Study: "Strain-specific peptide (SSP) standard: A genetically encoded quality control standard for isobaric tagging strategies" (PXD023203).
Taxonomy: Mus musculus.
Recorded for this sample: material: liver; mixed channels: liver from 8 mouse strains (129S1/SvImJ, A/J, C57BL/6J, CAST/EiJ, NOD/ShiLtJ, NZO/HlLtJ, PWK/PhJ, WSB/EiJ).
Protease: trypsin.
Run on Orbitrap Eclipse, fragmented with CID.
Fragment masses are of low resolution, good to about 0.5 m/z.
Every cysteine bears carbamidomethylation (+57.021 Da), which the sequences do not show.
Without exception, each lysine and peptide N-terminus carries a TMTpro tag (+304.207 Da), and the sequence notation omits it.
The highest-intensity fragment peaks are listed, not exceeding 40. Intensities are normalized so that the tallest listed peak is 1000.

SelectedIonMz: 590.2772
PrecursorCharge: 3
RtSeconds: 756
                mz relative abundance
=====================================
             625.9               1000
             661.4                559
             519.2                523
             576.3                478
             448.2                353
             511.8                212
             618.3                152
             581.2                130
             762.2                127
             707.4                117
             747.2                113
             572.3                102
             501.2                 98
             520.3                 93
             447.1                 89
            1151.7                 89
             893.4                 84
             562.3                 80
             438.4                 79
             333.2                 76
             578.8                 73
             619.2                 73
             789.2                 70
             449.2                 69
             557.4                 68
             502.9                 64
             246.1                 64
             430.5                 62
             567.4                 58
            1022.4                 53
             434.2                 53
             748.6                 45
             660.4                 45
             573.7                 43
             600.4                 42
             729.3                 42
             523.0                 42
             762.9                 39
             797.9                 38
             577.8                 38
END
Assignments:
246.1: y2 +AR
333.2: y3 +S
448.2: y4 +D
519.2: y5 +A
618.3: y6 +V
434.2: b1 +E
707.4: b4 +SGE
893.4: b6 +GE
1022.4: b7 +E
511.8: b7²⁺
576.3: b8²⁺ +E
625.9: b9²⁺ +V
661.4: b10²⁺ +A
762.2: b12²⁺ +DS
797.9: b13²⁺ +A
501.2: y5-H2O
600.4: y6-H2O
729.3: y7-H2O
567.4: b8-H2O²⁺
449.2: y4 M+1
520.3: y5 M+1
619.2: y6 M+1
Top candidate: ESGEGEEEVADSAR
Posterior probability: 99%
PTMs: only the fixed ones | Cleavages seen: 10 of 13 | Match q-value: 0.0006 | From protein: Leucine-rich repeat-containing protein 47 (Lrrc47, Q505F5) | Residues: 292-305 | Observed mass: 1767.810 Da